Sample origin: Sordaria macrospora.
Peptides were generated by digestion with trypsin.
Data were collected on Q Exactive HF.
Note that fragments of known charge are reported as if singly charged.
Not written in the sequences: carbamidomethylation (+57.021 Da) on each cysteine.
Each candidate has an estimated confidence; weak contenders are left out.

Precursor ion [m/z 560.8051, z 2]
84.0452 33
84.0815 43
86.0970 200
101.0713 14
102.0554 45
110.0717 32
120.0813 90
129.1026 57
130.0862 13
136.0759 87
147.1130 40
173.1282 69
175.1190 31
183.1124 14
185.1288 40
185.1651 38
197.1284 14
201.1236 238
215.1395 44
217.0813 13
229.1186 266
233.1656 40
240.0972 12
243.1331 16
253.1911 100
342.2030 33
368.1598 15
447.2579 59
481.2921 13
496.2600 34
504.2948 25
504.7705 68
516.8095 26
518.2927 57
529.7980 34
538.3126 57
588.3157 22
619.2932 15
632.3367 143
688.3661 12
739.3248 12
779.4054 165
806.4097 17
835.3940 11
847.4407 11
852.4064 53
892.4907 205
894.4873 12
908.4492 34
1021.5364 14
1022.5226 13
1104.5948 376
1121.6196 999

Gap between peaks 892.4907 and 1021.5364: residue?
The interval measures 129.0457 and matches glutamate (E), residue mass 129.0426.

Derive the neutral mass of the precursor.
It comes to 1119.596 Da, via (m/z − 1.00728) × 2.

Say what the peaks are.
147.1130 → y1+ +K
447.2579 → y5+
518.2927 → y6+ +A
632.3367 → y7+ +N
779.4054 → y8+ +F
892.4907 → y9+ +L
1021.5364 → y10+ +E
229.1186 → b2+ +VE
342.2030 → b3+ +L
129.1026 → y1-H2O+
130.0862 → y1-NH3+
201.1236 → a2+
84.0452 → imm. E-H2O
84.0815 → imm. K-NH3
86.0970 → imm. L/I
102.0554 → imm. E
120.0813 → imm. F

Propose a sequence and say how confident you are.
VELFNAGGSVK (0.99)

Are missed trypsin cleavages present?
Zero missed sites.

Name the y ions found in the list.
y1, y5, y6, y7, y8, y9 and y10.